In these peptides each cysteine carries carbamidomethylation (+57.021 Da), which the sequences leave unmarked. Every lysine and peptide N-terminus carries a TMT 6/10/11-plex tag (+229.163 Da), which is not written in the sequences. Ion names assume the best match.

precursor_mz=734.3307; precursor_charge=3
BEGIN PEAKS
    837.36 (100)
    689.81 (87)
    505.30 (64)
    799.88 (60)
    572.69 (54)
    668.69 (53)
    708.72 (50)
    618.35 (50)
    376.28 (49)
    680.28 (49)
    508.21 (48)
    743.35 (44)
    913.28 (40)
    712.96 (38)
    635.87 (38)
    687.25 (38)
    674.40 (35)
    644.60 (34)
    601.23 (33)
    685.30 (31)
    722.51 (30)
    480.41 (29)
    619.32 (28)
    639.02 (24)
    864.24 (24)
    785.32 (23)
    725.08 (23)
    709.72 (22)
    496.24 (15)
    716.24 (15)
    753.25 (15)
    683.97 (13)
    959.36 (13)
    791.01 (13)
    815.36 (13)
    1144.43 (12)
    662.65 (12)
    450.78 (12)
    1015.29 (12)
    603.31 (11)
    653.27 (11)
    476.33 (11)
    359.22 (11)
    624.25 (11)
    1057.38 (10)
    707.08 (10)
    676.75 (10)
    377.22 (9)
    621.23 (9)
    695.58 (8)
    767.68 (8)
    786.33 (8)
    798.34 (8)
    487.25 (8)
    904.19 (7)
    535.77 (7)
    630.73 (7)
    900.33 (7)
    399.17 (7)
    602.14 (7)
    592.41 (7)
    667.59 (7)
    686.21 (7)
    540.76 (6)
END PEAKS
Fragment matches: y1 +K at 376.28; y2 +E at 505.30; y3 +L at 618.35; y4 +S(+79.97) at 785.32; y7 +GSQ at 1057.38; y10²⁺ +M(+15.99)DE at 725.08; b1 +E at 359.22; b2 +H at 496.24; b3 +Q at 624.25; b4 +E at 753.25; b5 +M(+15.99) at 900.33; b5²⁺ at 450.78; b6 +D at 1015.29; b6²⁺ at 508.21; b7 +E at 1144.43; b7²⁺ at 572.69; b8²⁺ +G at 601.23; b9²⁺ +S at 644.60; b10²⁺ +Q at 708.72; y2-H2O at 487.25; y4-H3PO4 at 687.25; y5-H3PO4 at 815.36; y7-H3PO4²⁺ at 480.41; b8-H2O²⁺ at 592.41; b11-H3PO4²⁺ at 743.35; b12-H3PO4²⁺ at 799.88; y5 or b13²⁺ at 913.28; y4 isotope at 786.33
Ranked matches: {"EHQEM(+15.99)DEGSQS(+79.97)LEK": "90%", "EHQEM(+15.99)DEGS(+79.97)QSLEK": "5%"}
Modifications: oxidation on M5 and phosphorylation on S11; Elemental formula: C81[13C]8H144N21[15N]2O37PS; Theoretical neutral mass: 2199.9761 Da; Precursor mass error: -2.6 ppm; Share of listed intensity explained: 50%; Bonds covered: 13 of 13; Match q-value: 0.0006; Protein: Protein ELYS (AHCTF1, Q8WYP5); Position in protein: 1287-1300; Organism: Homo sapiens

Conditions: The biological source of the sample is Homo sapiens. The sample: strain: HEK293T; material: cells; extract: phosphopeptide enrichment (Fe-NTA); fraction: 1. The protein sample was treated with trypsin for digestion. Precursors were fragmented using CID; instrument: Orbitrap Fusion Lumos. Fragment tolerance: 0.5 m/z.